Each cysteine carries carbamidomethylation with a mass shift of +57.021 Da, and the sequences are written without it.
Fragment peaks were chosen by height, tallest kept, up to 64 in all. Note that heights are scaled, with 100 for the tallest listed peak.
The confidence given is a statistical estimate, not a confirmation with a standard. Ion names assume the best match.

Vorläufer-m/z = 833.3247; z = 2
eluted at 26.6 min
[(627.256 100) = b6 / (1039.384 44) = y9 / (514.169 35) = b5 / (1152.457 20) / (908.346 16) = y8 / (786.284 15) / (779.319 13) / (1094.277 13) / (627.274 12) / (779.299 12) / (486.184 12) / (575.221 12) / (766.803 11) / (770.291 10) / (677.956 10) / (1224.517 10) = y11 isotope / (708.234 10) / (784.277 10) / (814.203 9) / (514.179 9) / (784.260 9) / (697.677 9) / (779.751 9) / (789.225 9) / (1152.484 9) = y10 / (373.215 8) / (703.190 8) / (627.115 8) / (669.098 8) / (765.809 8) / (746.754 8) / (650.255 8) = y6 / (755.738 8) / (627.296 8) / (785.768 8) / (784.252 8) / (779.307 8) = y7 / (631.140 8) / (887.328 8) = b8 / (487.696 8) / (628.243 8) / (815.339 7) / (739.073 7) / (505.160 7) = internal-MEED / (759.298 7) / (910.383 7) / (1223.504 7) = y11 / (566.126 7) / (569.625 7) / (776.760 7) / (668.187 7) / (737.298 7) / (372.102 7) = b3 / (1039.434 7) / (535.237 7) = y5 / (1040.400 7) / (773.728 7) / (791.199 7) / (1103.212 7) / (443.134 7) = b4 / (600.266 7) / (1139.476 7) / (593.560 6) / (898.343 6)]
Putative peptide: GAY(+79.97)AAIMEEDDEGSK
Estimated confidence: 99%
Elemental formula: C65H101N16O31PS
Mass error: +4.3 ppm
Intensity explained: 38%
Backbone bonds with an ion: 8 of 14
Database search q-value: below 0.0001
Protein: Chromodomain-helicase-DNA-binding protein 8 (CHD8, Q9HCK8)
Position in protein: 1310-1324
Protein's organism: Homo sapiens
Observed mass: 1664.635 Da
Residues the ladder does not order: G1-Y3, D11-K15

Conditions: The biological source of the sample is Homo sapiens. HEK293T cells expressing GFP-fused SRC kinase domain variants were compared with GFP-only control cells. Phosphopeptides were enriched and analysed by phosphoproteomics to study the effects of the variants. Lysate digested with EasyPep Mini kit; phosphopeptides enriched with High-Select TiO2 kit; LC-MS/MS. The sample: strain: HEK293T; material: cell lysate; extract: TiO2 phosphopeptide enrichment. Protease: trypsin.